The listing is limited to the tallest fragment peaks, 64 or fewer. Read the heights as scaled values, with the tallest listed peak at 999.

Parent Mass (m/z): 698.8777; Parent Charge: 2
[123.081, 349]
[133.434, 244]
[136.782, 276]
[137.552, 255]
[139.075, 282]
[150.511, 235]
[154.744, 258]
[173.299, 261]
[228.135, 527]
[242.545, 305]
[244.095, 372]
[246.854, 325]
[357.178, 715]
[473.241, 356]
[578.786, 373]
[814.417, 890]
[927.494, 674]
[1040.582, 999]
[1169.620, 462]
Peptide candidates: {"INELINNIYYK": "99%"}
Molecular formula: C65H101N15O19; Theoretical neutral mass: 1395.7398 Da; Matched intensity: 61%; Cleavages seen: 5 of 10; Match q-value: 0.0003; Species: Plasmodium berghei; Measured neutral mass: 1395.741 Da; Order not shown by the fragments: I1-N2, N6-I8, Y9-K11
Matched peaks: 473.241 y3 +YYK; 814.417 y6 +NNI; 927.494 y7 +I; 1040.582 y8 +L; 1169.620 y9 +E; 228.135 b2 +IN; 357.178 b3 +E; 244.095 internal NE

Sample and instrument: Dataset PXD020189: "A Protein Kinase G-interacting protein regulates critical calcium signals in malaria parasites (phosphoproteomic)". Source species: Plasmodium berghei ANKA. Experimental condition: strain: ANKA. For digestion, trypsin was used. Spectra from Orbitrap Fusion Lumos.